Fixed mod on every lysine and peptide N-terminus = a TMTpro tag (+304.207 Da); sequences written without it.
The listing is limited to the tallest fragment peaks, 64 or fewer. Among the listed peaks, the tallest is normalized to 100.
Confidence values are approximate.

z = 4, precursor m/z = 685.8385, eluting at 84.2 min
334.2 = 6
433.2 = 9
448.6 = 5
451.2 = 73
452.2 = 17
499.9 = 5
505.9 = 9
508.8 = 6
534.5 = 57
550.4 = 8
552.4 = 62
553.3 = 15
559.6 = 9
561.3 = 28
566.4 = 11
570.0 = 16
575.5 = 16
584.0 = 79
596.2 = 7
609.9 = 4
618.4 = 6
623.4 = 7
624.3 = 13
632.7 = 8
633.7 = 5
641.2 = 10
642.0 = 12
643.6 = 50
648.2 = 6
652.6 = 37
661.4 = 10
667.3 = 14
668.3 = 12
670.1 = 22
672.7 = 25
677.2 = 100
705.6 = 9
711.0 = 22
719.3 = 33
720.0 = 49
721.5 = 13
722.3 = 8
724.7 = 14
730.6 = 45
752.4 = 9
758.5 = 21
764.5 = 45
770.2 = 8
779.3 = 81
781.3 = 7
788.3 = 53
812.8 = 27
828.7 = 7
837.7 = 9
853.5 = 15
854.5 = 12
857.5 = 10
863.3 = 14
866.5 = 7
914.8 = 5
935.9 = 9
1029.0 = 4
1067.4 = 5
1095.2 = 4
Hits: {"QYANDNGVDGVWTYDDATK": 0.99}
Modified residues: only the fixed ones
Formula: C108[13C]14H180N26[15N]4O41
Monoisotopic mass: 2739.3273 Da
Explained intensity: 39%
Backbone bonds with an ion: 15 of 18
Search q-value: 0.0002
Taxon: Streptococcus sp.
Precursor neutral mass: 2739.325 Da
Ions assigned: 433.2 b1 | 451.2 y1 | 452.2 y1 isotope | 508.8 y6 2+ | 552.4 y2 | 553.3 y2 isotope | 559.6 y7 2+ | 596.2 b2 | 623.4 y3 | 641.2 b9 2+ | 652.6 y8 2+ | 667.3 b3 | 670.1 b10 2+ | 719.3 b11 2+ | 721.5 y10-H2O 2+ or y4-NH3 | 730.6 y10 2+ | 781.3 b4 | 788.3 y11 2+ | 812.8 b12 2+ | 837.7 y12 2+ | 853.5 y5 | 863.3 b13 2+ | 1067.4 b7 | 1095.2 b17 2+

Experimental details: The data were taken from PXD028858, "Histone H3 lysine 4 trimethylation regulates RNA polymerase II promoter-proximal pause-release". The sample analysed here came from Mus musculus. Experimental condition: strain: E14 embryonic stem cells, DPY30-mAID; material: cells; extract: immunoprecipitate; mixed conditions: vehicle (DMSO) 0 h and auxin 8 h; anti-RNA polymerase II and IgG control pull-downs. Proteolysis was carried out with trypsin. Instrument: Orbitrap Fusion Lumos; fragmentation: CID. The fragment scans are low resolution (about ±0.5 m/z).